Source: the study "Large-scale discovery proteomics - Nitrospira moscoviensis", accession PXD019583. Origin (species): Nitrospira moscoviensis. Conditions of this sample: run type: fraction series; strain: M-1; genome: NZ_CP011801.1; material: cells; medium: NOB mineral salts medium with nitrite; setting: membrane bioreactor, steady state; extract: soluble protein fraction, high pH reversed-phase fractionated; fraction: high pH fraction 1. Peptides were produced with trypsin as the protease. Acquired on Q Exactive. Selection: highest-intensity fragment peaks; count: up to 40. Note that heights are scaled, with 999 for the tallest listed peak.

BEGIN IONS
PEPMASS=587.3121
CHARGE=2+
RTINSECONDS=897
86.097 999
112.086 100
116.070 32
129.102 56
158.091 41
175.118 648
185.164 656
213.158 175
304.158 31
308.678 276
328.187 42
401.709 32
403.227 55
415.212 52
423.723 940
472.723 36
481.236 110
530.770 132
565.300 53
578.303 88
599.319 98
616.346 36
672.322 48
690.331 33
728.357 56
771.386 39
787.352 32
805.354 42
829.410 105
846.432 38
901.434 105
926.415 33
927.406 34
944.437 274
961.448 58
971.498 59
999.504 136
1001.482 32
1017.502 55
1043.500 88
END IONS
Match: IVDTEGRVER
P(correct): 99%
PTMs: none; Explained intensity: 88%; Cleavages seen: 7 of 9; Stretches of unproven order: T4-E5, G6-R7
Ions assigned: 86.097 [imm. L/I] | 112.086 [imm. R-NH3] | 158.091 [y1-NH3] | 175.118 [y1] | 185.164 [a2] | 213.158 [b2] | 304.158 [y2] | 308.678 [y5++] | 328.187 [b3] | 403.227 [y3] | 415.212 [y7-NH3++] | 423.723 [y7++] | 472.723 [y8-NH3++] | 481.236 [y8++] | 530.770 [y9++] | 578.303 [precursor-H2O++] | 599.319 [y5-NH3] | 616.346 [y5] | 728.357 [y6-NH3] | 829.410 [y7-NH3] | 846.432 [y7] | 944.437 [y8-NH3] | 999.504 [b9] | 1043.500 [y9-NH3]